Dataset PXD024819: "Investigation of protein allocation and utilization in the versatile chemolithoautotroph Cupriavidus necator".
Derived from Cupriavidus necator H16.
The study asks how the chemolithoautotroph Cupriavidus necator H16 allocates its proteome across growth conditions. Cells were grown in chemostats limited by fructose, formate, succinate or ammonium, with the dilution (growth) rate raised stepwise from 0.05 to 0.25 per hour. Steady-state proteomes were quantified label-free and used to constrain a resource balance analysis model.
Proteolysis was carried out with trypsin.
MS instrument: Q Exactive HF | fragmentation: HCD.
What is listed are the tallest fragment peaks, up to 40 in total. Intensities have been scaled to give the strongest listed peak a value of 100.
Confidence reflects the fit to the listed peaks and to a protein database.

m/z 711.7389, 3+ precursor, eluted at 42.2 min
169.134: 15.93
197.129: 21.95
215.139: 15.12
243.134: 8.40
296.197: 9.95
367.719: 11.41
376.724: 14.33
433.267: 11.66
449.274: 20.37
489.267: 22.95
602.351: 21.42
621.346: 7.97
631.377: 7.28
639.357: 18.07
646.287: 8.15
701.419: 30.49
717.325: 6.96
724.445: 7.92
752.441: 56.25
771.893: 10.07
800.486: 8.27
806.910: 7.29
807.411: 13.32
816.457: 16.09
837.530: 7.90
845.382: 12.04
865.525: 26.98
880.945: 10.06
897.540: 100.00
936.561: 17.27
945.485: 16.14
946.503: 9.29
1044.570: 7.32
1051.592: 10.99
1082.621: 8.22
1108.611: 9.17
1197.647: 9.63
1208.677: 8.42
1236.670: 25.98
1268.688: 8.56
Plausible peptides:
1. GRPVGATLIADGQPVVIGGVEK [0.99]
Modified residues: none | Formula: C94H161N27O29 | Precursor error: -0.2 ppm | Share of listed intensity explained: 80% | Bonds covered: 11 of 21 | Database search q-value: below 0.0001 | Protein: Leucine--tRNA ligase (leuS, Q0K707) | Order not shown by the fragments: G1-T7, G18-K22
Assigned peaks:
169.134: 15.93 "int. PV-CO"
197.129: 21.95 "int. PV"
215.139: 15.12 "int. TL"
243.134: 8.40 "?"
296.197: 9.95 "int. PVV"
367.719: 11.41 "b8-H2O++"
376.724: 14.33 "b8++"
433.267: 11.66 "b9++"
449.274: 20.37 "y9++"
489.267: 22.95 "y5"
602.351: 21.42 "y6"
621.346: 7.97 "b7-H2O"
631.377: 7.28 "?"
639.357: 18.07 "b7"
646.287: 8.15 "?"
701.419: 30.49 "y7"
717.325: 6.96 "?"
724.445: 7.92 "a8"
752.441: 56.25 "b8"
771.893: 10.07 "?"
800.486: 8.27 "y8"
806.910: 7.29 "?"
807.411: 13.32 "?"
816.457: 16.09 "?"
837.530: 7.90 "a9"
845.382: 12.04 "?"
865.525: 26.98 "b9"
880.945: 10.06 "?"
897.540: 100.00 "y9"
936.561: 17.27 "b10"
945.485: 16.14 "?"
946.503: 9.29 "?"
1044.570: 7.32 "?"
1051.592: 10.99 "b11"
1082.621: 8.22 "y11"
1108.611: 9.17 "b12"
1197.647: 9.63 "y12"
1208.677: 8.42 "a13"
1236.670: 25.98 "b13"
1268.688: 8.56 "y13"
Probable co-eluting peptide: M(+15.99)QEQLAQIEVEGQSGAGLVK (3+), giving 631.377 y7, 646.287 b5, 717.325 b6, 816.457 y9, 845.382 b7, 1044.570 y11